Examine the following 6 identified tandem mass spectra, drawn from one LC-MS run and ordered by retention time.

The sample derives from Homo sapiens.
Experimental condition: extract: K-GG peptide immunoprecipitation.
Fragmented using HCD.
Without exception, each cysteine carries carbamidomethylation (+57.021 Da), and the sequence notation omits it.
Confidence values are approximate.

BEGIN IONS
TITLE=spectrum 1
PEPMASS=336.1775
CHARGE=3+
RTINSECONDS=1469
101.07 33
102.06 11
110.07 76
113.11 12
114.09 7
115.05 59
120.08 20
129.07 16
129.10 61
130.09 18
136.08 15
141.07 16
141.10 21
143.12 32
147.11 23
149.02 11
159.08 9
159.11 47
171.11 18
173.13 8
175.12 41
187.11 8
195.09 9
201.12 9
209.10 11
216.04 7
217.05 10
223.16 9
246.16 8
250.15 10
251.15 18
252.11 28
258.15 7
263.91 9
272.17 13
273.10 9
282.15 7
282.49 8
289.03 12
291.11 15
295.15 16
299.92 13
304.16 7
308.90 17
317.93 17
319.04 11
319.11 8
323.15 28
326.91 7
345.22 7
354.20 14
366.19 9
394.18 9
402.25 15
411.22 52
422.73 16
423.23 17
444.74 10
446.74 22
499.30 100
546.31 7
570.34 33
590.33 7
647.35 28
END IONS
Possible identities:
1. GGAGGHAPGVAR: 99%
Fragment ions:
- 110.07: imm(H)
- 115.05: b2
- 175.12: y1
- 246.16: y2
- 250.15: y5^2+
- 252.11: int GGH
- 323.15: int AGGH
- 345.22: y3
- 354.20: y7^2+
- 411.22: y9^2+
- 446.74: y10^2+
- 499.30: y5
- 570.34: y6

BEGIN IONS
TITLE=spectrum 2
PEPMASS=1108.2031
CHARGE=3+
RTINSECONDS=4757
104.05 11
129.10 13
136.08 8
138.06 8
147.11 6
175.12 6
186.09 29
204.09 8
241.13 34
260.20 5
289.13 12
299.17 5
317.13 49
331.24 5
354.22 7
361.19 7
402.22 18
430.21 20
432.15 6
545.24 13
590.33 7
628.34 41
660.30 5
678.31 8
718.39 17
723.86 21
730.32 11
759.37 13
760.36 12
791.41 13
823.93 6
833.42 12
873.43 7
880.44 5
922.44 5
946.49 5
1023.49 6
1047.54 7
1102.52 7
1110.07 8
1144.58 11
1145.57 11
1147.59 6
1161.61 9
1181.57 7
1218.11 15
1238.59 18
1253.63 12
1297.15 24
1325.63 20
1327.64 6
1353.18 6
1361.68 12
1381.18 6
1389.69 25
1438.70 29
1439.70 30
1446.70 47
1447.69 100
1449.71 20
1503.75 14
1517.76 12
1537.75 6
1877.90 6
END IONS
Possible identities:
1. GGAMIDGQSAFANETLNKAPGMNTIDQGMAALK: 99%
Fragment ions:
- 104.05: imm(M)
- 129.10: y1-H2O
- 147.11: y1
- 186.09: b3
- 260.20: y2
- 289.13: a4
- 317.13: b4
- 331.24: y3
- 354.22: int KAPG
- 402.22: a5
- 430.21: b5
- 432.15: int DQGM
- 545.24: b6
- 590.33: y6
- 718.39: y7
- 723.86: y14^2+
- 730.32: b8
- 759.37: y15^2+
- 833.42: y8
- 880.44: y17^2+
- 946.49: y9
- 1047.54: y10
- 1102.52: precursor-NH3^3+
- 1144.58: y22^2+
- 1161.61: y11
- 1218.11: y23^2+
- 1253.63: y24^2+
- 1297.15: y25^2+
- 1381.18: y27-NH3^2+
- 1389.69: y27^2+
- 1438.70: y28-NH3^2+
- 1446.70: y14
- 1503.75: y29^2+
- 1517.76: y15

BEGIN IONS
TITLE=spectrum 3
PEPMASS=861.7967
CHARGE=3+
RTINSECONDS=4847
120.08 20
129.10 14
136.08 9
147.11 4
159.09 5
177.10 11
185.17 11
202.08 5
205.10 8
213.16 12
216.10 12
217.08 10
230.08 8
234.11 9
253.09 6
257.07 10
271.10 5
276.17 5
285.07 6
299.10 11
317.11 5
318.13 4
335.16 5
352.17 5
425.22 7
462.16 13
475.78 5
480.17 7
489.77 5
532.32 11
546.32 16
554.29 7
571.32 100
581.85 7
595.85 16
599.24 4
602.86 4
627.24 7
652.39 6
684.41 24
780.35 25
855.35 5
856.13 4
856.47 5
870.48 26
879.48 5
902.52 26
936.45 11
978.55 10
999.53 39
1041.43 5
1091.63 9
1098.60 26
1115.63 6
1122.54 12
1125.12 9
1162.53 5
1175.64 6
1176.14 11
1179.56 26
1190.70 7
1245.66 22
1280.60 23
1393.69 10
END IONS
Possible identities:
1. GFFKKGDVVIVLTGWRPGSGFTNT: 99%
Fragment ions:
- 120.08: imm(F)
- 159.09: imm(W)
- 177.10: a2
- 185.17: int VI-CO
- 202.08: int GSG
- 205.10: b2
- 213.16: int VI
- 216.10: y2-H2O
- 217.08: y2-NH3
- 234.11: y2
- 276.17: int FK
- 318.13: y3-NH3
- 335.16: y3
- 352.17: b3
- 489.77: b9^2+
- 546.32: b10^2+
- 595.85: b11^2+
- 652.39: b12^2+
- 780.35: y8
- 856.13: precursor-NH3^3+
- 879.48: b8
- 902.52: b16^2+
- 936.45: y9
- 978.55: b9
- 1091.63: b10
- 1122.54: y10
- 1125.12: b21^2+
- 1162.53: y11-NH3
- 1175.64: b22^2+
- 1176.14: b22^2+ M+1
- 1179.56: y11
- 1190.70: b11
- 1280.60: y12
- 1393.69: y13

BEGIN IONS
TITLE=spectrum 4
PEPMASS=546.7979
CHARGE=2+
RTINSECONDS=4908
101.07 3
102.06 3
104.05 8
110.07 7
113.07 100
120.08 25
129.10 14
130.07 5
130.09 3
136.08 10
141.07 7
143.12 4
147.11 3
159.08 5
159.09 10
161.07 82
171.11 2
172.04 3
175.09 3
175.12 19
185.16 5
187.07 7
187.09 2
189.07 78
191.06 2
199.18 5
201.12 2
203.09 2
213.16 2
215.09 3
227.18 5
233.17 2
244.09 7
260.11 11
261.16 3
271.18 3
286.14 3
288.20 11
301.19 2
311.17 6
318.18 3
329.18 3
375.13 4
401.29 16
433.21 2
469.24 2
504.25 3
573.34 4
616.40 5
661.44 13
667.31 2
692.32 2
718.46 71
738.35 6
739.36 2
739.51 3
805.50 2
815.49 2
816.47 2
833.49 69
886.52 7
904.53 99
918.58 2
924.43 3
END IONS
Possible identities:
1. GMADGLFLLR: 99%
Fragment ions:
- 104.05: imm(M)
- 120.08: imm(F)
- 143.12: int GL-CO
- 159.08: int AD-CO
- 161.07: a2
- 171.11: int GL
- 175.09: int MA-CO
- 175.12: y1
- 187.07: int AD
- 189.07: b2
- 199.18: int LL-CO
- 203.09: int MA
- 227.18: int LL
- 233.17: int LF-CO
- 244.09: int ADG
- 260.11: b3
- 261.16: int LF
- 271.18: y2-NH3
- 286.14: int DGL
- 288.20: y2
- 318.18: int GLF
- 375.13: b4
- 401.29: y3
- 433.21: int DGLF
- 661.44: y5
- 718.46: y6
- 833.49: y7
- 886.52: y8-H2O
- 904.53: y8

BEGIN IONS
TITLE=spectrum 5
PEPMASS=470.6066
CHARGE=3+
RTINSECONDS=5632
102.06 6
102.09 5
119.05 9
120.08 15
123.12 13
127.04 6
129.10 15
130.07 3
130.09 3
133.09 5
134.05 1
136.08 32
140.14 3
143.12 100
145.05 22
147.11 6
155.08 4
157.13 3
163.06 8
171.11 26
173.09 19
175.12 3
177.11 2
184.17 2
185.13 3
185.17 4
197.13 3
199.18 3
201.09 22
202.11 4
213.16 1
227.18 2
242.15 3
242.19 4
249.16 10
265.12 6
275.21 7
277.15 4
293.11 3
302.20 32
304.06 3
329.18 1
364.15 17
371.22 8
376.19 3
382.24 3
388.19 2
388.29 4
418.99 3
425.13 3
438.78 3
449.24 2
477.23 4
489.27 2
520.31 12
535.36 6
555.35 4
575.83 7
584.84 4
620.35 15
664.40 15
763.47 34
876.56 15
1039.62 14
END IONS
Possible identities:
1. GLAEYIVEFLKK: 99%
Fragment ions:
- 102.06: imm(E)
- 120.08: imm(F)
- 129.10: y1-H2O
- 130.09: y1-NH3
- 136.08: imm(Y)
- 143.12: a2
- 147.11: y1
- 157.13: int LA-CO
- 171.11: b2
- 173.09: int AE-CO
- 185.13: int LA
- 185.17: int IV-CO
- 201.09: int AE
- 213.16: int IV
- 242.15: b3
- 242.19: int LK
- 249.16: int YI-CO
- 265.12: int EY-CO
- 275.21: y2
- 277.15: int YI
- 293.11: int EY
- 364.15: int AEY
- 376.19: int VEF
- 382.24: y6^2+
- 388.29: y3
- 438.78: y7^2+
- 477.23: int LAEY
- 489.27: int IVEF
- 520.31: y8^2+
- 535.36: y4
- 575.83: y9-H2O^2+
- 584.84: y9^2+
- 620.35: y10^2+
- 664.40: y5
- 763.47: y6
- 876.56: y7
- 1039.62: y8

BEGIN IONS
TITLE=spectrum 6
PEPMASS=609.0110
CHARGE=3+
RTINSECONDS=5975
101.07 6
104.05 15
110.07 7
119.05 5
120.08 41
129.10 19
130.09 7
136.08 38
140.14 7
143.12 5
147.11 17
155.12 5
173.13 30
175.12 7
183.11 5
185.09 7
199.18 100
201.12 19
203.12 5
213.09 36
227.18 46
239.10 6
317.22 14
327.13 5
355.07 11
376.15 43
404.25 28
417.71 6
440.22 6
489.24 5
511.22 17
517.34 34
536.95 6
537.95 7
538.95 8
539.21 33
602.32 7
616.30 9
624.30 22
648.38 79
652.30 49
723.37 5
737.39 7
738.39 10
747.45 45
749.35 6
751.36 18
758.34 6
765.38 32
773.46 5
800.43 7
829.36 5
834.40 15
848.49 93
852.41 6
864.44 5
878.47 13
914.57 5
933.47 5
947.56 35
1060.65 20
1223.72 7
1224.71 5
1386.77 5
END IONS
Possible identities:
1. LLPDYYLVTVMLSGIK: 99%
Fragment ions:
- 104.05: imm(M)
- 129.10: y1-H2O
- 130.09: y1-NH3
- 136.08: imm(Y)
- 147.11: y1
- 173.13: int VT-CO
- 183.11: int VT-H2O
- 185.09: int PD-CO
- 199.18: a2
- 201.12: int VT
- 213.09: int PD
- 227.18: b2
- 317.22: y3
- 327.13: int YY
- 376.15: int PDY
- 404.25: y4
- 440.22: int YYL
- 489.24: int LPDY
- 517.34: y5
- 539.21: int PDYY
- 602.32: b5
- 648.38: y6
- 652.30: int PDYYL
- 737.39: a6
- 747.45: y7
- 765.38: b6
- 848.49: y8
- 878.47: b7
- 947.56: y9
- 1060.65: y10
- 1386.77: y12